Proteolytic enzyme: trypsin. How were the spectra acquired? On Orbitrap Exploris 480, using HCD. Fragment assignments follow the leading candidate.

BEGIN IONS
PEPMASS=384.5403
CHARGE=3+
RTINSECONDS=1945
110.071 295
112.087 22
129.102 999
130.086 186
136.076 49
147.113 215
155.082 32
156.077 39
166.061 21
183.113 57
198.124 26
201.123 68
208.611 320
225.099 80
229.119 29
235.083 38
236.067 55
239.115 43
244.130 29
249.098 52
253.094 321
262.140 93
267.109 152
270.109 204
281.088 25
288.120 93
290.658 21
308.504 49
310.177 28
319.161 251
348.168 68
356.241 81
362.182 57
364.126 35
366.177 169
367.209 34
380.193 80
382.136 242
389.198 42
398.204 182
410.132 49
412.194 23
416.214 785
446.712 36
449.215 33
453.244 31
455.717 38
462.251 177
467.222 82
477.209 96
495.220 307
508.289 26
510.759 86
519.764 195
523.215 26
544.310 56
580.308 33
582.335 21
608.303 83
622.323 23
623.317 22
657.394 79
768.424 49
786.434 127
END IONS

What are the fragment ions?
mz,ion
129.102,y1-H2O
416.214,y4
253.094,DH internal
208.611,y4++
495.220,b4
110.071,imm. H
319.161,y3
382.136,DHE internal
147.113,y1
270.109,PGD internal
519.764,y9++
130.086,y1-NH3
398.204,y4-H2O
462.251,y8++
366.177,b3
267.109,HE internal
786.434,y7
477.209,b4-H2O
262.140,y2
510.759,y9-H2O++
608.303,b5
467.222,a4
225.099,DH-CO internal
380.193,HEL internal
657.394,y6
201.123,a2
348.168,b3-H2O
362.182,HEL-H2O internal
544.310,y5
249.098,HE-H2O internal
308.504,y8+++
768.424,y7-H2O
239.115,HE-CO internal
364.126,DHE-H2O internal
580.308,a5
155.082,PG internal
453.244,y8-H2O++
244.130,y2-H2O
229.119,b2
508.289,HELK internal

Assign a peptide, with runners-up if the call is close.
1. LDHELKPGDK [99%]